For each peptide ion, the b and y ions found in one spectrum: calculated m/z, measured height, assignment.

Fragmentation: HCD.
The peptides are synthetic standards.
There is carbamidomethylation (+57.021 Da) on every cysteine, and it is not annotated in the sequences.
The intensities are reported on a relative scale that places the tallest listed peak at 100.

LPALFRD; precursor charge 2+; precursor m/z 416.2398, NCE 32
(211.144 5) (b2)
(282.181 6) (b3)
(290.146 1) (y2)
(359.698 59) (y6^2)
(437.214 16) (y3)
(550.298 48) (y4)
(621.336 100) (y5)
(718.388 42) (y6)

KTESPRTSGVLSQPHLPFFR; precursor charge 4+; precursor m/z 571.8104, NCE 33
(175.119 18) (y1)
(230.150 3) (b2)
(283.658 3) (y4^2)
(322.187 2) (y2)
(386.216 1) (b11^3)
(408.729 7) (y6^2)
(415.226 2) (b12^3)
(444.233 2) (b8^2)
(446.225 1) (b4)
(457.256 36) (y7^2)
(469.256 2) (y3)
(472.743 1) (b9^2)
(521.285 13) (y8^2)
(522.278 13) (b10^2)
(535.950 17) (b15^3)
(564.801 5) (y9^2)
(566.309 100) (y4)
(573.644 3) (b16^3)
(578.820 10) (b11^2)
(613.672 2) (y16^3)
(621.343 3) (y10^2)
(622.336 12) (b12^2)
(642.683 9) (y17^3)
(679.393 28) (y5)
(685.697 19) (y18^3)
(686.365 30) (b13^2)
(699.378 2) (b6)
(719.380 48) (y19^3)
(734.891 2) (b14^2)
(803.421 2) (b15^2)
(816.452 10) (y6)
(913.504 22) (y7)
(1041.563 1) (y8)
(1128.595 1) (y9)

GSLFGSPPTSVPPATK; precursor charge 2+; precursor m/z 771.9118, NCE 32
(145.061 2) (b2)
(147.113 2) (y1)
(248.160 4) (y2)
(258.145 7) (b3)
(319.198 2) (y3)
(405.213 1) (b4)
(416.250 15) (y4)
(449.256 5) (y9^2)
(497.782 37) (y10^2)
(513.303 100) (y5)
(549.267 2) (b6)
(612.372 3) (y6)
(699.404 2) (y7)
(800.451 4) (y8)
(897.504 11) (y9)
(994.557 50) (y10)
(1030.520 2) (b11)
(1081.589 5) (y11)
(1138.610 13) (y12)
(1285.679 3) (y13)

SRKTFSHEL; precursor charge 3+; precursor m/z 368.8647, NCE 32
(132.102 53) (y1)
(237.145 8) (b4^2)
(244.140 27) (b2)
(372.235 51) (b3)
(398.203 26) (y3)
(422.725 100) (b7^2)
(485.235 24) (y4)
(487.246 12) (b8^2)
(632.304 11) (y5)
(707.383 12) (b6)

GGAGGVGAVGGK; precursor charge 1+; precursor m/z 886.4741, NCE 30
(204.134 12) (y2)
(261.156 41) (y3)
(300.130 12) (b5)
(360.224 73) (y4)
(399.199 30) (b6)
(431.261 39) (y5)
(456.220 15) (b7)
(488.283 100) (y6)
(527.257 43) (b8)
(626.326 36) (b9)
(644.373 27) (y8)
(683.347 17) (b10)
(701.394 30) (y9)
(772.431 16) (y10)

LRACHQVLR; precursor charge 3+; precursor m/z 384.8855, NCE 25
(175.119 39) (y1)
(270.192 4) (b2)
(288.203 30) (y2)
(319.663 36) (b5^2)
(326.698 16) (y5^2)
(341.230 3) (b3)
(383.693 82) (b6^2)
(387.271 96) (y3)
(433.227 15) (b7^2)
(442.232 4) (y7^2)
(501.260 45) (b4)
(515.330 100) (y4)
(638.319 61) (b5)
(652.389 3) (y5)

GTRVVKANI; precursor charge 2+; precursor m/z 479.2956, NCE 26
(132.102 5) (y1)
(159.076 2) (b2)
(246.145 40) (y2)
(315.178 11) (b3)
(317.182 12) (y3)
(321.208 2) (b6^2)
(356.727 21) (b7^2)
(400.261 6) (y7^2)
(413.748 65) (b8^2)
(414.246 100) (b4)
(445.277 15) (y4)
(513.314 75) (b5)
(544.345 4) (y5)
(641.409 68) (b6)
(643.414 6) (y6)
(712.446 64) (b7)
(826.489 4) (b8)

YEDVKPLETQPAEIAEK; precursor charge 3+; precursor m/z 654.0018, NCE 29
(147.113 3) (y1)
(276.155 3) (y2)
(293.113 25) (b2)
(347.193 7) (y3)
(379.208 31) (y7^2)
(408.140 14) (b3)
(423.224 2) (b7^2)
(460.277 6) (y4)
(487.745 2) (b8^2)
(507.209 6) (b4)
(538.269 4) (b9^2)
(589.319 6) (y5)
(635.304 2) (b5)
(660.356 7) (y6)
(663.351 5) (y12^2)
(727.398 7) (y13^2)
(757.409 100) (y7)
(776.933 3) (y14^2)
(834.446 13) (y15^2)
(845.440 2) (b7)
(885.468 3) (y8)
(898.967 6) (y16^2)
(974.483 9) (b8)
(986.515 5) (y9)
(1075.531 6) (b9)
(1115.558 2) (y10)
(1203.589 4) (b10)
(1325.695 9) (y12)

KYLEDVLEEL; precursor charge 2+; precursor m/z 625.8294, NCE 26
(132.102 44) (y1)
(261.145 17) (y2)
(390.187 6) (y3)
(405.250 7) (b3)
(431.239 7) (b7^2)
(495.761 5) (b8^2)
(503.271 4) (y4)
(534.292 6) (b4)
(560.282 5) (b9^2)
(649.319 7) (b5)
(748.388 50) (b6)
(861.472 72) (b7)
(990.514 100) (b8)
(1119.557 61) (b9)

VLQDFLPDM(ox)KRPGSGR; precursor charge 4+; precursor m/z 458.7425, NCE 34
(175.119 5) (y1)
(213.160 12) (b2)
(315.178 1) (y6^2)
(341.218 2) (b3)
(372.857 24) (y10^3)
(376.194 2) (y4)
(379.225 4) (y7^2)
(410.552 2) (y11^3)
(452.743 19) (y8^2)
(456.245 5) (b4)
(473.247 11) (y5)
(510.256 11) (y9^2)
(558.783 100) (y10^2)
(603.314 2) (b5)
(615.325 14) (y11^2)
(688.859 12) (y12^2)
(746.372 12) (y13^2)